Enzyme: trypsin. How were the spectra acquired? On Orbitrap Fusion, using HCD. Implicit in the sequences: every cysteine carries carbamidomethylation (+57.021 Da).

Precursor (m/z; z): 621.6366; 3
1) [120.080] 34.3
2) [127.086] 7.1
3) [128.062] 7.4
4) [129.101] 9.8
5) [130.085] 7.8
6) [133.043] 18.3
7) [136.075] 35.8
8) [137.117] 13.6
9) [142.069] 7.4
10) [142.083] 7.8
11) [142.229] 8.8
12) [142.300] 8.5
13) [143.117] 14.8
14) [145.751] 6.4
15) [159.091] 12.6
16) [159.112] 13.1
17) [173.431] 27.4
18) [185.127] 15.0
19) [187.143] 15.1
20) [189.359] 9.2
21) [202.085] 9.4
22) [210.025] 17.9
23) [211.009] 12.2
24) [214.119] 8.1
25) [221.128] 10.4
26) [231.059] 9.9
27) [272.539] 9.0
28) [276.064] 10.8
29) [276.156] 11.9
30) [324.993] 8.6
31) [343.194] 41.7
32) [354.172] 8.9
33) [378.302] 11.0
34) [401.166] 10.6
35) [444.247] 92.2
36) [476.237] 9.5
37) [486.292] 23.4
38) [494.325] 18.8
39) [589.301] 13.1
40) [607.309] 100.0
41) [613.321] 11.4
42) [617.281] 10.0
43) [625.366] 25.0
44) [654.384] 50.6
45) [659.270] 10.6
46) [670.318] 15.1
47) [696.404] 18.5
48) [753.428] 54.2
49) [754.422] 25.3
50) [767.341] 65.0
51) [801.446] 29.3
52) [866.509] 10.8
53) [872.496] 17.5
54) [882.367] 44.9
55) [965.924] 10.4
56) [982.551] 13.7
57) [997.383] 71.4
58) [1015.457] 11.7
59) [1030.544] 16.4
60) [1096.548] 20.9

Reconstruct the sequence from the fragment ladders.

The precursor m/z of 621.6366 at charge 3+ translates to a neutral mass of 1861.888 Da.

y ions: C-terminus first, starting mass water plus a proton (19.018):
y1 185.127: +166.109 = R(+10.01)
y3 343.194: +158.067 = a gap, perhaps A + S, or G + T
y4 444.247: +101.053 = T
y5 607.309: +163.062 = Y
y6 767.341: +160.032 = C(+57.02)
y7 882.367: +115.026 = D
y8 997.383: +115.016 = D
Step from the final y ion to the whole peptide (MH+): 865.51 = a gap (residues unknown)

b ions in order from the N-terminus, measured from a proton (1.007):
b(n) 494.325: +493.318 = a gap (residues unknown)
b(n) 625.366: +131.041 = M
b(n) 696.404: +71.038 = A
b(n) 753.428: +57.024 = G
b(n) 866.509: +113.081 = L/I
b(n) 1096.548: +230.039 = a gap consistent with D + D

Sequence with mass gaps: [493.318]MAGLDDCYT[158.067]R(+10). L is written for L/I.

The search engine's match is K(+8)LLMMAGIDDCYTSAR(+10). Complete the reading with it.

K(+8)LLM weighs 493.318, for the gap of 493.318.
SA weighs 158.069, for the gap of 158.067.
Calculated mass 1861.886 Da; observed 1861.888 Da.

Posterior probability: 99%
Labelled peaks: 133.043 is C(cam) immonium; 136.075 is Y immonium; 185.127 is y1; 231.059 is DD internal; 276.064 is DC internal; 343.194 is y3; 401.166 is GIDD internal; 444.247 is y4; 494.325 is b4; 589.301 is y5-H2O; 607.309 is y5; 625.366 is b5; 696.404 is b6; 753.428 is b7; 767.341 is y6; 866.509 is b8; 882.367 is y7; 997.383 is y8; 1096.548 is b10